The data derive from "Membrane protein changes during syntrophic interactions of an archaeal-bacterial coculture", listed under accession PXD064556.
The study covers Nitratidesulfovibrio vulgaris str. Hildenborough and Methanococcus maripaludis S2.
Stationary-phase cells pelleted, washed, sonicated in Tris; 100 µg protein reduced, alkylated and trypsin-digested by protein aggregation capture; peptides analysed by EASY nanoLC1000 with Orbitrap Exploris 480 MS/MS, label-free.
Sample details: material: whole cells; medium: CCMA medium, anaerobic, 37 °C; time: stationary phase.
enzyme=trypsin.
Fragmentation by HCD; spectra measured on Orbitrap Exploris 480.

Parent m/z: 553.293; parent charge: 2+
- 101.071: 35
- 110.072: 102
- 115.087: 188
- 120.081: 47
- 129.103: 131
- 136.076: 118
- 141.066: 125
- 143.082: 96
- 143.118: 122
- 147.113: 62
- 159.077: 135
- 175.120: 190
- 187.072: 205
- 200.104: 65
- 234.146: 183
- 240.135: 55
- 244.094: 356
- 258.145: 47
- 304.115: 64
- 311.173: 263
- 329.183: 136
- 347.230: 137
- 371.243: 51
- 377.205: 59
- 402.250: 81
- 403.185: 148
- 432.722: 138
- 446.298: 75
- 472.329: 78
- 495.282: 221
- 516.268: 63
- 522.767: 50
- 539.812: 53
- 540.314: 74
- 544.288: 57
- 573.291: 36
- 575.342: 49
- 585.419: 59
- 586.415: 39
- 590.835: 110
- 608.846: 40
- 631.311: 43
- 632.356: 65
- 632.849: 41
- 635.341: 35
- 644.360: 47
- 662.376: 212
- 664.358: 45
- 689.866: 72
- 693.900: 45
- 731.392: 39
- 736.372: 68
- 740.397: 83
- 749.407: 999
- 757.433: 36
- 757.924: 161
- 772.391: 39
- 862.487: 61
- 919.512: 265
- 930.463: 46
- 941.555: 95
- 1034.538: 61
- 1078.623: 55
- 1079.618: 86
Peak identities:
m/z 147.113: y1
m/z 234.146: y2
m/z 347.230: y3
m/z 446.298: y4
m/z 575.342: y5
m/z 662.376: y6
m/z 749.407: y7
m/z 862.487: y8
m/z 919.512: y9
m/z 1034.538: y10
m/z 187.072: b2
m/z 244.094: b3
m/z 129.103: y1-H2O
m/z 644.360: y6-H2O
m/z 731.392: y7-H2O
m/z 159.077: a2
m/z 544.288: precursor-H2O 2+
m/z 240.135: int. GLS-H2O
m/z 258.145: int. GLS
m/z 304.115: int. SSE
m/z 403.185: int. SSEV
Possible identities:
1) ADGLSSEVISK	0.99
PTMs: none
Elemental formula: C46H80N12O19
Share of listed intensity explained: 48%
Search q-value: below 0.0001
From protein: A-type ATP synthase subunit C (atpC, Q6LYE9)
Protein positions: 264-274
Organism: Methanococcus maripaludis
Measured neutral mass: 1104.571 Da
Apparently also in the isolation window: AAGAVAHHGNNALAILR, charge 3, m/z 552.64; its peaks: b2 143.082, y1 175.120, b3 200.104, y4 472.329, b9 772.391, y9 941.555